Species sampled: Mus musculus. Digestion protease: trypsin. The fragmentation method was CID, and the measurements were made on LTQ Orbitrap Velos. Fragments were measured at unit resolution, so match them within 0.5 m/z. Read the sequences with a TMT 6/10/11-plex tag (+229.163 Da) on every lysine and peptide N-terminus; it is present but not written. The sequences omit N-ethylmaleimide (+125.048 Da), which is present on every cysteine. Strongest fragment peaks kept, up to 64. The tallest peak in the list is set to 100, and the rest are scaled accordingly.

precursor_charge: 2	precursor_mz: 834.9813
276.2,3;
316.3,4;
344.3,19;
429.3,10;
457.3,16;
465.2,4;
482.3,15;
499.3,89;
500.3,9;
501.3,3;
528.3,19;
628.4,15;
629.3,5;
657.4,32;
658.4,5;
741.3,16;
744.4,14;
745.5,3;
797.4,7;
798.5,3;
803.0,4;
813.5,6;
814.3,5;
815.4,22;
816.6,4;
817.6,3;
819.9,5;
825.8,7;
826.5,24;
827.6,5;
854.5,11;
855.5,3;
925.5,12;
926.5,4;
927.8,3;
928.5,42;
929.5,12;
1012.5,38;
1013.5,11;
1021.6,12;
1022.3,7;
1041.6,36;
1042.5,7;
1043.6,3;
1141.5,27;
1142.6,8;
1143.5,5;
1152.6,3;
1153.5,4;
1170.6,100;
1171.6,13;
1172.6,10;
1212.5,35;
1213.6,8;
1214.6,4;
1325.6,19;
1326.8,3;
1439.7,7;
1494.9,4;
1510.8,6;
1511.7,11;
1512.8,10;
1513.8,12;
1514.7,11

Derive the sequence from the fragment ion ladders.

The precursor, m/z 834.9813 with charge state 2+, has neutral mass 1667.948 Da.

y ladder, starting at 19.018 for water plus a proton, read from the C-terminus:
y? 499.3: +480.3 = an unresolved gap
y? 628.4: +129.1 = E
y? 741.3: +112.9 = L/I
y? 854.5: +113.2 = L/I
y? 925.5: +71.0 = A
y? 1012.5: +87.0 = S
y? 1141.5: +129.0 = E
y? 1212.5: +71.0 = A
y? 1325.6: +113.1 = L/I
Interval from the last y ion to the full peptide (MH+): 343.4 = N with the terminal +229.16

In the b series, reading runs from the N-terminus and begins at a proton (1.007):
b1 344.3: +343.3 = N with the terminal +229.16
b2 457.3: +113.0 = L/I
b3 528.3: +71.0 = A
b4 657.4: +129.1 = E
b5 744.4: +87.0 = S
b6 815.4: +71.0 = A
b7 928.5: +113.1 = L/I
b8 1041.6: +113.1 = L/I
b9 1170.6: +129.0 = E
b? 1494.9: +324.3 = an unresolved gap
Delta (MH+ - H2O - last b): 156.0 = R

What the steps support is NLAESALLE(324.3 Da)R; they leave the rest open. L is written for L/I.

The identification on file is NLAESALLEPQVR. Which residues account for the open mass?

The gap of 324.3 is PQV, calculated 324.180.
Whole peptide: calculated 1667.941 Da, measured 1667.948.

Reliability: confident, 99%
Fragment ions: a(1) 316.3 | b(1) 344.3 | a(2) 429.3 | b(2) 457.3 | y(4)-NH3 482.3 | y(4) 499.3 | b(3) 528.3 | y(5) 628.4 | b(4) 657.4 | b(4) 13C 658.4 | y(6) 741.3 | b(5) 744.4 | b(5) 13C 745.5 | b(6)-H2O 797.4 | b(6) 815.4 | y(7) 854.5 | y(7) 13C 855.5 | y(8) 925.5 | y(8) 13C 926.5 | b(7) 928.5 | b(7) 13C 929.5 | y(9) 1012.5 | y(9) 13C 1013.5 | b(8) 1041.6 | b(8) 13C 1042.5 | y(10) 1141.5 | b(9)-H2O 1152.6 | b(9) 1170.6 | b(9) 13C 1171.6 | y(11) 1212.5 | y(11) 13C 1213.6 | y(12) 1325.6 | y(12) 13C 1326.8 | b(12) 1494.9